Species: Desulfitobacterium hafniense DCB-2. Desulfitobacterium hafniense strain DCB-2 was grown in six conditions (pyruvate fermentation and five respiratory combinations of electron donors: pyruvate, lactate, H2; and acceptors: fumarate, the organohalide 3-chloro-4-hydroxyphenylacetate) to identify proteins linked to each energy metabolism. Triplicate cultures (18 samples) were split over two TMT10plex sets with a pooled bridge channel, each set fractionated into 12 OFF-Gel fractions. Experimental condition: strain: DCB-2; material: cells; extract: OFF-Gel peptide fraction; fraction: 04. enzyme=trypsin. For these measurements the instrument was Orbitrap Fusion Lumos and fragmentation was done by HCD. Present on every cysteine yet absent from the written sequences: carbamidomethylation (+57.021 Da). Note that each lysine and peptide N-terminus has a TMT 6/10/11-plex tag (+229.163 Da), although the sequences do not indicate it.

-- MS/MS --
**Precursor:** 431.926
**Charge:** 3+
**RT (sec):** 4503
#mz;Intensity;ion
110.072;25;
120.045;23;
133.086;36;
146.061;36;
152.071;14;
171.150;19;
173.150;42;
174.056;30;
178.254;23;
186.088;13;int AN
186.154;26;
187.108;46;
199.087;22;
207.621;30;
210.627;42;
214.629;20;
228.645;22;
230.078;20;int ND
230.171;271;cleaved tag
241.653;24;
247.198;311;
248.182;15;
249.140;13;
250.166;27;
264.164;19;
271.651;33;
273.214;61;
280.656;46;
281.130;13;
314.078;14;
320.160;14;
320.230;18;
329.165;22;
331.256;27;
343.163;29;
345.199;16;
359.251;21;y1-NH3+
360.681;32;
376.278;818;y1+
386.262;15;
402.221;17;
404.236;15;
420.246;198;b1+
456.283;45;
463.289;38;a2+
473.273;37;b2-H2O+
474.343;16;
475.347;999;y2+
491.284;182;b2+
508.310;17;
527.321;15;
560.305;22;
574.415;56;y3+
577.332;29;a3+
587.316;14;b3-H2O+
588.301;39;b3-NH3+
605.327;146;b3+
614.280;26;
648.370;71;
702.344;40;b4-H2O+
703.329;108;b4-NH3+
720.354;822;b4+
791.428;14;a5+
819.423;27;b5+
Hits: {"W(kyn)ANDVVK": "fairly high"}
Calculated mass: 1292.7494 Da; Share of listed intensity explained: 73%; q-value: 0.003; Organism: Desulfitobacterium hafniense; Residues whose order the peaks leave open: none